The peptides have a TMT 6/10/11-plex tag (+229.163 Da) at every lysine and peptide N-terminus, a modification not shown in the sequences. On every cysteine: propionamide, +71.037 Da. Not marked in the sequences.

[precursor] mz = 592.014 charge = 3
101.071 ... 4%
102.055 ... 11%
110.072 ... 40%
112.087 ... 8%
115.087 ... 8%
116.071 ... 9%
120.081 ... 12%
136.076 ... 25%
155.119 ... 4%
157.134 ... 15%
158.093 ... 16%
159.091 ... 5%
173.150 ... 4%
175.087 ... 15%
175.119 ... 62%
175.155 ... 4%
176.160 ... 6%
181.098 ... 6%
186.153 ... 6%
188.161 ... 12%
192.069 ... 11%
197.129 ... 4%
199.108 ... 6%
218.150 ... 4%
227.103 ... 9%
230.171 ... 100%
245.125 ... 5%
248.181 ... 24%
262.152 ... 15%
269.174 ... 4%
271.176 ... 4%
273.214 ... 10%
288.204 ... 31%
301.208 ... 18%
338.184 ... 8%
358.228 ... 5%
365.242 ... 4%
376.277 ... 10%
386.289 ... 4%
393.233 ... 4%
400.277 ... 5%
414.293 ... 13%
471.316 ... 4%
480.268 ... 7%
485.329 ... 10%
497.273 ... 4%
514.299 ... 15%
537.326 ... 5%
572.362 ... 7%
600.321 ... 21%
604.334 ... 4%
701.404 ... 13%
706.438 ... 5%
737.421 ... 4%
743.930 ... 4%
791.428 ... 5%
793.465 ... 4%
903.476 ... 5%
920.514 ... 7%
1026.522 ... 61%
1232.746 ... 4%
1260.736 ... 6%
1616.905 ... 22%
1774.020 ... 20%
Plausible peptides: {"ALASEW(ox)KPEIR": "90%"}
Monoisotopic mass: 1773.0191 Da
Bond coverage: 9 of 10
From protein: Neural cell adhesion molecule 1 (Ncam1, P13595)
Taxon: Mus musculus
Identified fragments:
  175.119 y1 +R
  288.204 y2 +I
  514.299 y4 +PE
  537.326 y6^2+ +W(ox)K
  737.421 y10^2+
  301.208 b1 +A
  414.293 b2 +L
  485.329 b3 +A
  572.362 b4 +S
  701.404 b5 +E
  903.476 b6 +W(ox)
  1260.736 b7 +K
  158.093 y1-NH3
  271.176 y2-NH3
  497.273 y4-NH3
  273.214 a1
  1232.746 a7
  1774.020 parent
  102.055 imm(E)
  112.087 imm(R-NH3)
  159.091 imm(W)
  230.171 tag ion

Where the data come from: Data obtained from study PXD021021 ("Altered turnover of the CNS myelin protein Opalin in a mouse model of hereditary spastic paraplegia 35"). Derived from Mus musculus. Proteolysis: trypsin. MS used: LTQ Orbitrap Velos. The peak lists were processed by MaxQuant, which moves fragments of known charge to their 1+ m/z.